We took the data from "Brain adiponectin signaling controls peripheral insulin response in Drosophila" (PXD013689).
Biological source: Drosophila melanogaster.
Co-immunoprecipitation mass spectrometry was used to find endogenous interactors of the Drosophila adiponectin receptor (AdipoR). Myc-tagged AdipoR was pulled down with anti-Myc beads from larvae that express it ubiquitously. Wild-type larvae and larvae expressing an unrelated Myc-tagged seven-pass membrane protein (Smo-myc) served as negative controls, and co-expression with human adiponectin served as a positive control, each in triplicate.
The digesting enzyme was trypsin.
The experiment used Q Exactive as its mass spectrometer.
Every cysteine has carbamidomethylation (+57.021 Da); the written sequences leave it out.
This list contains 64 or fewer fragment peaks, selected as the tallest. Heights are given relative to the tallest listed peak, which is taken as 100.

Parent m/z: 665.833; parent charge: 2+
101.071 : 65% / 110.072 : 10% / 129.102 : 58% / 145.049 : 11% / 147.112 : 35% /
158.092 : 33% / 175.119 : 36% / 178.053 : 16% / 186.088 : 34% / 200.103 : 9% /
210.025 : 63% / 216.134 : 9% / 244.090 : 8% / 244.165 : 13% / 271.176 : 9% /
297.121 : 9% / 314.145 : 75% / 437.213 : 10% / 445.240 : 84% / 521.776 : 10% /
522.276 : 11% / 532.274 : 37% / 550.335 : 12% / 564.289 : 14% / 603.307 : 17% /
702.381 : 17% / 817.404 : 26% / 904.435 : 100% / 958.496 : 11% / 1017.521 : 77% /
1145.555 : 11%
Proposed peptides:
- NAQLSDVASPNSK: 0.99
Modified residues: none; Calculated mass: 1329.6525 Da; Explained intensity: 75%; Backbone bonds with an ion: 9 of 12; Protein's organism: Drosophila melanogaster; Order taken from the database: N1-A2, P10-S12
Ions assigned: 101.071 (imm. Q) | 129.102 (y1-H2O) | 147.112 (y1) | 158.092 (a2) | 186.088 (b2) | 200.103 (int AQ) | 216.134 (y2-H2O) | 297.121 (b3-NH3) | 314.145 (b3) | 445.240 (y4) | 532.274 (y5) | 564.289 (y11-H2O++) | 603.307 (y6) | 702.381 (y7) | 817.404 (y8) | 904.435 (y9) | 1017.521 (y10)